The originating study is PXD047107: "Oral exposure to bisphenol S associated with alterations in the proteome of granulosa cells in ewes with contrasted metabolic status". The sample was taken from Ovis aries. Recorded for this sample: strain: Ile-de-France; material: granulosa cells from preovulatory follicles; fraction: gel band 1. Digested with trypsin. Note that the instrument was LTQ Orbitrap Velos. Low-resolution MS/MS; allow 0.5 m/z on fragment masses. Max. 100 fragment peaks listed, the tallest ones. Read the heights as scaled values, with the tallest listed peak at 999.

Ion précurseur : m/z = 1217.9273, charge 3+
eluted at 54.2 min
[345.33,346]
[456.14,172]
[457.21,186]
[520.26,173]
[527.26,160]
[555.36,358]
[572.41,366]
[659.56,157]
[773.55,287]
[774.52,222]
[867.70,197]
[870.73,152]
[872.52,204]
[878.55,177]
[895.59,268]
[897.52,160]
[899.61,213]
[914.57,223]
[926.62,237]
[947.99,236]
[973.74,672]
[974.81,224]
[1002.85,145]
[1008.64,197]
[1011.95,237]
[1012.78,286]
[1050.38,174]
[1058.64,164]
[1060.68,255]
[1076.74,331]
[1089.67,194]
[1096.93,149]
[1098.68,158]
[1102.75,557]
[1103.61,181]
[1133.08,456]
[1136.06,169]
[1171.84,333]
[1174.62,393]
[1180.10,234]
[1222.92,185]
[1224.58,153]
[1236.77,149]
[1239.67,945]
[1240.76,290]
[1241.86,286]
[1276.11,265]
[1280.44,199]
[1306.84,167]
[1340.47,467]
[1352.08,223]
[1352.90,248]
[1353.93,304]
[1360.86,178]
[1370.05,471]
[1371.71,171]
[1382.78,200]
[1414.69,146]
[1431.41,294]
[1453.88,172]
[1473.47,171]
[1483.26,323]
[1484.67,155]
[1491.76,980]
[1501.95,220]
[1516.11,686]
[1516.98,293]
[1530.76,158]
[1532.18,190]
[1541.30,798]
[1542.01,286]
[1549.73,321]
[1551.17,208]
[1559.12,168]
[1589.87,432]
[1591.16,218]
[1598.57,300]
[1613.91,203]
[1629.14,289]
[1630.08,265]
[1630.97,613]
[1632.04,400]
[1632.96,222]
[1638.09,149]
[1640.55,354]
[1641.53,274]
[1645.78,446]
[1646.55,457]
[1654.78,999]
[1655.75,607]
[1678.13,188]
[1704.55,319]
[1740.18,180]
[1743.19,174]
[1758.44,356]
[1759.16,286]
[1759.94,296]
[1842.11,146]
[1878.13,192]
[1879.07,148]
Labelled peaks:
m/z 345.33: y3
m/z 572.41: y5 or b5
m/z 659.56: y6
m/z 773.55: y7
m/z 872.52: y8
m/z 897.52: b8-17
m/z 914.57: b8
m/z 947.99: y16^2
m/z 973.74: y9
m/z 974.81: y9+i
m/z 1011.95: y17^2
m/z 1012.78: b17^2
m/z 1102.75: y10
m/z 1103.61: y10+i
m/z 1133.08: y19^2
m/z 1239.67: y11
m/z 1240.76: y11+i
m/z 1340.47: b22^2
m/z 1352.90: y12
m/z 1370.05: y23^2
m/z 1371.71: b12-17
m/z 1431.41: b24-18^2
m/z 1501.95: b13
m/z 1516.11: y13
m/z 1516.98: y13+i
m/z 1613.91: b14-17
m/z 1629.14: y14
m/z 1630.08: y14+i
m/z 1630.97: b14
m/z 1632.04: b14+i
m/z 1654.78: b28^2
Hits:
* DNENVVNEYSSHLEKHQLYIHETVNSNIPTK [confident, 99%]
Modified residues: none
Precursor error: -0.0 ppm
Explained intensity: 39%
Bonds covered: 15 of 30
Stretches of unproven order: D1-E8, Y9-H12, H16-Q17, S26-I28, P29-K31